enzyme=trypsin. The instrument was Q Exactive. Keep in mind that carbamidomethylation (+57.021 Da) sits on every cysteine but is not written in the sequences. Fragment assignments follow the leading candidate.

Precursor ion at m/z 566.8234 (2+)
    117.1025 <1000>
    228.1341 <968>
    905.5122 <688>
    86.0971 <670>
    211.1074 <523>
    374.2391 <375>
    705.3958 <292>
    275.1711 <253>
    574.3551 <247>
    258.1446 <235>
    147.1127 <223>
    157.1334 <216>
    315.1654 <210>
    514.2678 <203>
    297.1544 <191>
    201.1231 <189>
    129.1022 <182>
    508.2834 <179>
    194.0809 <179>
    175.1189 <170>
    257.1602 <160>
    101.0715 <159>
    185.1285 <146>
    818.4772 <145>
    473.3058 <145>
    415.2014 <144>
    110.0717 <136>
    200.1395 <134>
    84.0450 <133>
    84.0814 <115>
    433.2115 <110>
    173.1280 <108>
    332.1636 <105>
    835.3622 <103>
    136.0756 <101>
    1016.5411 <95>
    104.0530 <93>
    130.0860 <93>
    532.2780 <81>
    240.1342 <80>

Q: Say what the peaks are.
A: y1 147.11, y2 275.17, y3 374.24, y4 473.31, y5 574.36, y6 705.40, y7 818.48, y8 905.51, b2 228.13, b3 315.17, y1-H2O 129.10, y1-NH3 130.09, y2-H2O 257.16, y2-NH3 258.14, y9-NH3 1016.54, y9-H2O++ 508.28, b2-NH3 211.11, b3-H2O 297.15, a2 200.14, SL-CO internal 173.13, SL internal 201.12, SLM internal 332.16, SLMT internal 433.21, imm Q-NH3 84.05, imm K-NH3 84.08, imm L/I 86.10, imm Q 101.07, imm M 104.05

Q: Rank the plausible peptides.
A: VQSLMTVVQK, very strong, 99%

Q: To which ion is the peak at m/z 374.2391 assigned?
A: m/z: 374.2391 | Ion: y3 | Description: the last 3 residues (VQK), charge 1+

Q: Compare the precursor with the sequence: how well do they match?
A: Calc. m/z 566.8234, error +0.1 ppm.

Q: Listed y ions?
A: y1, y2, y3, y4, y5, y6, y7 and y8.